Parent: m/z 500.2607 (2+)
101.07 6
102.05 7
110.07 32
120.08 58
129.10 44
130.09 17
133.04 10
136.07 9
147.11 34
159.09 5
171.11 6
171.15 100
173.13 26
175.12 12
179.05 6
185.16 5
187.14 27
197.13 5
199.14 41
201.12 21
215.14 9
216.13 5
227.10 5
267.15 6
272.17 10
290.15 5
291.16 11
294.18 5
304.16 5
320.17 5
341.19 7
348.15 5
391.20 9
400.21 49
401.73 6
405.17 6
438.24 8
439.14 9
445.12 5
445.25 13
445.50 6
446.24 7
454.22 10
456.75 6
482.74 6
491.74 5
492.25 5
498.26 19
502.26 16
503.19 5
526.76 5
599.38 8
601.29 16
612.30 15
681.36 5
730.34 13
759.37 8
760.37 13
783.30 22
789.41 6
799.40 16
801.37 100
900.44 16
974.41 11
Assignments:
* 147.11 = y1
* 291.16 = y3
* 454.22 = y4
* 601.29 = y5
* 730.34 = y6
* 801.37 = y7
* 900.44 = y8
* 199.14 = b2
* 129.10 = y1-H2O
* 130.09 = y1-NH3
* 216.13 = y2-H2O
* 171.15 = a2
* 491.74 = precursor-NH3²⁺
* 171.11 = VA internal
* 348.15 = AEF internal
* 102.05 = immonium E
* 120.08 = immonium F
* 136.07 = immonium Y
Putative peptide: VVAEFYGSK [0.99]
Molecular formula: C47H70N10O14
Error: -0.4 ppm
Bonds covered: 7 of 8
Species: Homo sapiens
Neutral mass: 998.507 Da
Peptide ends: one end was not made by the enzyme
Order not shown by the fragments: G7-S8

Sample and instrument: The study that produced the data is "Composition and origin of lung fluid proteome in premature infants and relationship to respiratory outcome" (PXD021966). The sample derives from Homo sapiens. The sample: material: tracheal aspirate; clinical group: intubated premature infant with lung injury. Digestion was done with trypsin. The spectra come from Q Exactive, and fragmentation was by HCD.